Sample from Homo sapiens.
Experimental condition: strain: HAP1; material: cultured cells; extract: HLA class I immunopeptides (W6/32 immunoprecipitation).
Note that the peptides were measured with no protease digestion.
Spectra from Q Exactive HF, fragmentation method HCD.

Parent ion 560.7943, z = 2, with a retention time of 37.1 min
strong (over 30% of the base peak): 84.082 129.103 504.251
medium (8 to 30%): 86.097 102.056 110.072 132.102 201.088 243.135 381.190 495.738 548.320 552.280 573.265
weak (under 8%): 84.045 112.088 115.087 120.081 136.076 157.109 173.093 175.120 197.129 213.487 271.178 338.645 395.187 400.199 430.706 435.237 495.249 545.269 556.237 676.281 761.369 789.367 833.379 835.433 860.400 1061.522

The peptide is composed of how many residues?
Residues: 9.

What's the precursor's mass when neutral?
1119.574 Da, obtained as 2 × (m/z − 1.00728).

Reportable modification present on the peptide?
No.

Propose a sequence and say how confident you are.
  RETGEPYRL [99%]

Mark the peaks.
y1 (132.102); y4 (548.320); y7 (835.433); b5 (573.265); b7 (833.379); b8^2 (495.249); y2-17 (271.178); b5-17 (556.237); a5 (545.269); prec-17^2 (552.280); immonium E-18 (84.045); immonium L/I (86.097); immonium E (102.056); immonium R-17 (112.088); immonium Y (136.076)

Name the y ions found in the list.
y1, y4 and y7.

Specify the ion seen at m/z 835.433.
m/z 835.433 is y7: the last 7 residues (TGEPYRL), charge 1+.

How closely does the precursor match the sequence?
The mass error is +6.0 ppm, as the calculated m/z is 560.7909.

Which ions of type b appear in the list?
b5, b7 and b8.